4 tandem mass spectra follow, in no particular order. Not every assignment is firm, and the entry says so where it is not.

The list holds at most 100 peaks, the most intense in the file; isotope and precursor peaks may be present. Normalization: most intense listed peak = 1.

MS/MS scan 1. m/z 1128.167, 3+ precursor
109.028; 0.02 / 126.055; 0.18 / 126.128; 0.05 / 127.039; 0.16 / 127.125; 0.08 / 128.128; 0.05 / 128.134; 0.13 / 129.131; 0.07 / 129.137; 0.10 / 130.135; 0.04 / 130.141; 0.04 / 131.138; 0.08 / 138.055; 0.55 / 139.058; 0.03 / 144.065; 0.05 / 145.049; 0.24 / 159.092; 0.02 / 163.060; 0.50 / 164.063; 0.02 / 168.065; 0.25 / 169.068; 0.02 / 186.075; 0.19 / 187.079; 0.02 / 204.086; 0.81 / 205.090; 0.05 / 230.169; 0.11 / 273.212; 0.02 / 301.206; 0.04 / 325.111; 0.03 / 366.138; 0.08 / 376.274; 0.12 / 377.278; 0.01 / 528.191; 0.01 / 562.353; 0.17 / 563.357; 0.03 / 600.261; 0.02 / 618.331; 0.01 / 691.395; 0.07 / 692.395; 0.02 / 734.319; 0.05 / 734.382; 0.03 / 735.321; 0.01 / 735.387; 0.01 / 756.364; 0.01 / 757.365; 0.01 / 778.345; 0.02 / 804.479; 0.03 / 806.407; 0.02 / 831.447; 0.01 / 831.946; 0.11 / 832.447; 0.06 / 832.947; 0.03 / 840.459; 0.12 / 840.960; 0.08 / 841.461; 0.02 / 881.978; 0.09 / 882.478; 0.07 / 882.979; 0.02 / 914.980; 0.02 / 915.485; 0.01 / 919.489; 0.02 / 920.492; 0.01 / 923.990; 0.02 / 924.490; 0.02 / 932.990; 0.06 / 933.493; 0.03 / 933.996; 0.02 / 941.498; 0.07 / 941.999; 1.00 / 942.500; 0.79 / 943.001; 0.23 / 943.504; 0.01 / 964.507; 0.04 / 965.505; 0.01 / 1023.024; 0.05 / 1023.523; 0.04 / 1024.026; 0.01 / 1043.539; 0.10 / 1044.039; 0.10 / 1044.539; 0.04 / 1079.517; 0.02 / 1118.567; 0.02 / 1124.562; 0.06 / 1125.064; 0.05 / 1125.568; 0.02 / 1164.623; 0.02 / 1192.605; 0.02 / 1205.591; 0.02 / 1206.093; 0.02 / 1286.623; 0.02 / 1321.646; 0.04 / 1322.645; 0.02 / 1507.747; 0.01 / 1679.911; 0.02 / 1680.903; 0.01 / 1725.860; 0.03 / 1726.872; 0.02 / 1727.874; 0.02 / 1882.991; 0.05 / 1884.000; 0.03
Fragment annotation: 376.274 = y1; 562.353 = y2; 691.395 = y3; 804.479 = y4; 964.507 = y5; 1164.623 = y7; 301.206 = b1; 1118.567 = b8; 273.212 = a1; 138.055 = HexNAc fragment; 144.065 = HexNAc fragment; 168.065 = HexNAc-2H2O; 186.075 = HexNAc-H2O; 204.086 = HexNAc; 366.138 = HexHexNAc; 528.191 = Hex2HexNAc; 840.459 = Y0^2; 941.999 = Y1^2; 1043.539 = Y2^2; 1124.562 = Y3^2; 1205.591 = Y4^2; 1679.911 = Y0; 1882.991 = Y1; 159.092 = Imm-W; 230.169 = intact tag; 126.128 = reporter; 127.125 = reporter; 128.128 = reporter; 128.134 = reporter; 129.131 = reporter; 129.137 = reporter; 130.135 = reporter; 130.141 = reporter; 131.138 = reporter; 139.058 = HexNAc fragment M+1; 169.068 = HexNAc-2H2O M+1; 187.079 = HexNAc-H2O M+1; 205.090 = HexNAc M+1; 377.278 = y1 M+1; 563.357 = y2 M+1; 692.395 = y3 M+1; 840.960 = Y0^2 M+1; 841.461 = Y0^2 M+2; 942.500 = Y1^2 M+1; 943.001 = Y1^2 M+2; 943.504 = Y1^2 M+3; 965.505 = y5 M+1; 1044.039 = Y2^2 M+1; 1044.539 = Y2^2 M+2; 1125.064 = Y3^2 M+1; 1125.568 = Y3^2 M+2; 1206.093 = Y4^2 M+1; 1680.903 = Y0 M+1; 1884.000 = Y1 M+1
Interpretation: (tmt)-AN(HexNAc2Hex8)TSIC(cam)LEWK(tmt) (fairly confident)

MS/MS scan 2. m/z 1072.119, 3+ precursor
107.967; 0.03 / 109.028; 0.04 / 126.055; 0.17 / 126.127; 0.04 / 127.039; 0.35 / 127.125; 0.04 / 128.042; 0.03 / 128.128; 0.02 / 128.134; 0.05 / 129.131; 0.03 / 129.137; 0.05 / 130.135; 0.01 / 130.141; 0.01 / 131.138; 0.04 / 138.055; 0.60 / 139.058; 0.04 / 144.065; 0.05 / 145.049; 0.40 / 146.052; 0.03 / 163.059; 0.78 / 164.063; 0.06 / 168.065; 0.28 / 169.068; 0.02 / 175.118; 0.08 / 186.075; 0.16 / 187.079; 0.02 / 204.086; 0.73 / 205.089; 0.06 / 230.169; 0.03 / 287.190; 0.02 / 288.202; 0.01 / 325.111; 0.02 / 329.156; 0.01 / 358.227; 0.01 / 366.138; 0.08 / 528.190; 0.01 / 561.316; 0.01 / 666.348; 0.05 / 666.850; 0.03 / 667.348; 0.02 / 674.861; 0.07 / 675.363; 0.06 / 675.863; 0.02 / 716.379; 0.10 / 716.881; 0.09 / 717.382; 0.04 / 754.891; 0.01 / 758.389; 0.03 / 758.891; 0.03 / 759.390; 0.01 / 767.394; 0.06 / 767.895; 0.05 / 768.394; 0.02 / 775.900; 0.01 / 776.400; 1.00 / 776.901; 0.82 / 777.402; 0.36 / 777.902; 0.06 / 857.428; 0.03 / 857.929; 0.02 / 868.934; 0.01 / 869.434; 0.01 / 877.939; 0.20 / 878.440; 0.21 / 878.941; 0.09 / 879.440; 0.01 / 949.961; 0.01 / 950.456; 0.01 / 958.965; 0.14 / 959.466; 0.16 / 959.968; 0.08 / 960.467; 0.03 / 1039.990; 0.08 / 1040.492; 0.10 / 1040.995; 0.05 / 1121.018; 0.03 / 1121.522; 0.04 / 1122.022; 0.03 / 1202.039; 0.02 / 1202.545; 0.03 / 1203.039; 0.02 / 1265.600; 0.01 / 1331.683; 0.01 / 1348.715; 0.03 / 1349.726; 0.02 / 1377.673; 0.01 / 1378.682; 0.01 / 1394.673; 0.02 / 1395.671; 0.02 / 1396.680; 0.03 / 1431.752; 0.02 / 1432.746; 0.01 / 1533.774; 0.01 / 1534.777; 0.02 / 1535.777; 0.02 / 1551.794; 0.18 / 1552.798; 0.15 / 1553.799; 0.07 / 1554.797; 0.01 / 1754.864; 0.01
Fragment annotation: none
Interpretation: unassigned

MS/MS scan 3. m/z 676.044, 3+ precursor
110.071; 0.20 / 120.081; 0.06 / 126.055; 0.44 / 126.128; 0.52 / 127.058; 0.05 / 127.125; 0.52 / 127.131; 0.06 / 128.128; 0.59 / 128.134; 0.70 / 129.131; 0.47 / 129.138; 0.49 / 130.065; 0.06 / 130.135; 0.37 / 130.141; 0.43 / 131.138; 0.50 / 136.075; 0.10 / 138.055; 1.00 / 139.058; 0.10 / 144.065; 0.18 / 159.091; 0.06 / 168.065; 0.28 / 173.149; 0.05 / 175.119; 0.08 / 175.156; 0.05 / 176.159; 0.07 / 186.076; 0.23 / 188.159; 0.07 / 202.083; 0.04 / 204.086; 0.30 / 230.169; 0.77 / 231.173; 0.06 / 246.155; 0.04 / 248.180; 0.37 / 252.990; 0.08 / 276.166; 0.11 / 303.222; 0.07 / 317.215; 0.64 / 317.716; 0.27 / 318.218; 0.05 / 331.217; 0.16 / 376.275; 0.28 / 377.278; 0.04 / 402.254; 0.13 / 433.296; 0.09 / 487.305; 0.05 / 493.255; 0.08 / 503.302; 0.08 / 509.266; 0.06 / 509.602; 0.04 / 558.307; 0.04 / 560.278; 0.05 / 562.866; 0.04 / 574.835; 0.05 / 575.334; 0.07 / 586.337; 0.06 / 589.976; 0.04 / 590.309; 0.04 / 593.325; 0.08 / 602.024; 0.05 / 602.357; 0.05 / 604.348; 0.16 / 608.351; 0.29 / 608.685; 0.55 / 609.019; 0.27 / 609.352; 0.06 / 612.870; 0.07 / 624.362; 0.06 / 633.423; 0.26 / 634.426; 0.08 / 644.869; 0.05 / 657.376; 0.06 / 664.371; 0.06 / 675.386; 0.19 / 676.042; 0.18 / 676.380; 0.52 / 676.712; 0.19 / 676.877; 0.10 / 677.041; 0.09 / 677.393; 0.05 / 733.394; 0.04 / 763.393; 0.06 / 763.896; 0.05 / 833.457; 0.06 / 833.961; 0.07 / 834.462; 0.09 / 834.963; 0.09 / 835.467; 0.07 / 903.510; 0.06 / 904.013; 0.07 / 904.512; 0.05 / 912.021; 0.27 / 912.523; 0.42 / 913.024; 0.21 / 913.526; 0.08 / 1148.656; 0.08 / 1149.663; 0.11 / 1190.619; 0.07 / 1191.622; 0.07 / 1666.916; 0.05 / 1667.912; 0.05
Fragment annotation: 376.275 = y1; 633.423 = y3; 317.215 = y3^2; 1148.656 = y8; 574.835 = y8^2; 331.217 = b1; 402.254 = b2; 503.302 = b3; 604.348 = b4; 1190.619 = b10; 586.337 = b4-H2O; 657.376 = b5-H2O; 303.222 = a1; 138.055 = HexNAc fragment; 144.065 = HexNAc fragment; 168.065 = HexNAc-2H2O; 186.076 = HexNAc-H2O; 204.086 = HexNAc; 608.351 = Y0^3; 912.021 = Y0^2; 676.042 = p^3; 120.081 = Imm-F; 230.169 = intact tag; 126.128 = reporter; 127.125 = reporter; 127.131 = reporter; 128.128 = reporter; 128.134 = reporter; 129.131 = reporter; 129.138 = reporter; 130.135 = reporter; 130.141 = reporter; 131.138 = reporter; 139.058 = HexNAc fragment M+1; 231.173 = intact tag M+1; 317.716 = y3^2 M+1; 318.218 = y3^2 M+2; 377.278 = y1 M+1; 575.334 = y8^2 M+1; 608.685 = Y0^3 M+1; 609.019 = Y0^3 M+2; 609.352 = Y0^3 M+3; 634.426 = y3 M+1; 912.523 = Y0^2 M+1; 913.024 = Y0^2 M+2; 913.526 = Y0^2 M+3; 1149.663 = y8 M+1; 1191.622 = b10 M+1
Interpretation: (tmt)-TATTAPGFVDTRK(tmt) with O-linked sugar of composition HexNAc1 (+203.079 Da); the site is not settled (fairly confident)

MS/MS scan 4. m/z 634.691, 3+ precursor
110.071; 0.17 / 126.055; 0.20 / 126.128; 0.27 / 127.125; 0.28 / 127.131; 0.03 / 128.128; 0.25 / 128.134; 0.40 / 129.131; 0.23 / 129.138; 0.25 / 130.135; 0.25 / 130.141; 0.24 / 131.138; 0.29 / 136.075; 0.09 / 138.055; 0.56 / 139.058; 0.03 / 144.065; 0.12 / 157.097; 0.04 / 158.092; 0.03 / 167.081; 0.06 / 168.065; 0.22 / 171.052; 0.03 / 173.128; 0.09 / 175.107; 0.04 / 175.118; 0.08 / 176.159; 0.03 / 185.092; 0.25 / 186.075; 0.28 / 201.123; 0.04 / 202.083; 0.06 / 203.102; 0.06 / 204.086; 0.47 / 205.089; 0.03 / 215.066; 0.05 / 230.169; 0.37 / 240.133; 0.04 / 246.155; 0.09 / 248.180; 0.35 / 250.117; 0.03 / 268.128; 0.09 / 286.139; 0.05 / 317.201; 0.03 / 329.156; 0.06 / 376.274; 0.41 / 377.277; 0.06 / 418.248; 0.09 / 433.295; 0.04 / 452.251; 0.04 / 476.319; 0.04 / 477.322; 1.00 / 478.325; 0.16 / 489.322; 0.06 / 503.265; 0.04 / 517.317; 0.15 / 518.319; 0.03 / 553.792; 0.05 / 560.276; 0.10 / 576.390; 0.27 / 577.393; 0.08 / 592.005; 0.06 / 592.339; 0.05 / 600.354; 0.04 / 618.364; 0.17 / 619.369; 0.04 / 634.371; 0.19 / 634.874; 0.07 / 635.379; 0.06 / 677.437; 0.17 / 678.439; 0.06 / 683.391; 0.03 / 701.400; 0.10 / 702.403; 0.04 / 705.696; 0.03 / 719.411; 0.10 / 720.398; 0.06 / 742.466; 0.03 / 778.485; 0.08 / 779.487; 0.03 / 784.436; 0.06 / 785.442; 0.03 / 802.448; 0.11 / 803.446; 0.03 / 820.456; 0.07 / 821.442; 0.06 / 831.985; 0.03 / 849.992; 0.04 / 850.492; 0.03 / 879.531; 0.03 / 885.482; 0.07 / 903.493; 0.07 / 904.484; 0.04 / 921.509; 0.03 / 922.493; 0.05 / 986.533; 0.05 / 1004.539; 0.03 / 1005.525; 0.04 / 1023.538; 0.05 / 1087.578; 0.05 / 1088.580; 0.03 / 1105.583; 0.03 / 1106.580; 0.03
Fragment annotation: 376.274 = y1; 477.322 = y2; 576.390 = y3; 677.437 = y4; 778.485 = y5; 879.531 = y6; 317.201 = b1; 418.248 = b2; 517.317 = b3; 618.364 = b4; 719.411 = b5; 820.456 = b6; 921.509 = b7; 683.391 = y11-NH3^2; 600.354 = b4-H2O; 701.400 = b5-H2O; 802.448 = b6-H2O; 903.493 = b7-H2O; 1004.539 = b8-H2O; 1105.583 = b9-H2O; 489.322 = a3; 138.055 = HexNAc fragment; 144.065 = HexNAc fragment; 168.065 = HexNAc-2H2O; 186.075 = HexNAc-H2O; 204.086 = HexNAc; 849.992 = Y0^2; 173.128 = internal TV-CO; 175.107 = internal TT-CO; 185.092 = internal TT-H2O; 201.123 = internal TV; 203.102 = internal TT; 230.169 = intact tag; 126.128 = reporter; 127.125 = reporter; 127.131 = reporter; 128.128 = reporter; 128.134 = reporter; 129.131 = reporter; 129.138 = reporter; 130.135 = reporter; 130.141 = reporter; 131.138 = reporter; 139.058 = HexNAc fragment M+1; 205.089 = HexNAc M+1; 377.277 = y1 M+1; 478.325 = y2 M+1; 518.319 = b3 M+1; 577.393 = y3 M+1; 619.369 = b4 M+1; 678.439 = y4 M+1; 702.403 = b5-H2O M+1; 779.487 = y5 M+1; 803.446 = b6-H2O M+1; 850.492 = Y0^2 M+1; 1106.580 = b9-H2O M+1
Interpretation: (tmt)-STVTTTTTTVTK(tmt) plus O-linked sugar of composition HexNAc1 (+203.079 Da), site not determined (fairly confident)

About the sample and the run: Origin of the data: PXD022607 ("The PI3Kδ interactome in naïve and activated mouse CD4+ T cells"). Biological source: Mus musculus. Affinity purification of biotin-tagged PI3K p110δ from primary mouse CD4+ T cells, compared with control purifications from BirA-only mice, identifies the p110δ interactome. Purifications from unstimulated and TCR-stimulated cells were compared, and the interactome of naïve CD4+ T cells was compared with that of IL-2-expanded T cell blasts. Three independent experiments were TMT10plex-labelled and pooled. Streptavidin pull-down of p110δ-AviTag or control from lysates; in-gel trypsin digestion; TMT10plex labelling; high-pH reversed-phase fractionation; nLC-MS/MS on Q Exactive Plus with HCD. The sample: material: CD4+ T cell blasts; extract: streptavidin affinity purification; mixed: p110δ-AviTag vs control pull-down, unstimulated vs TCR-stimulated. Protein cleavage by trypsin. Run on Q Exactive Plus, fragmented with HCD.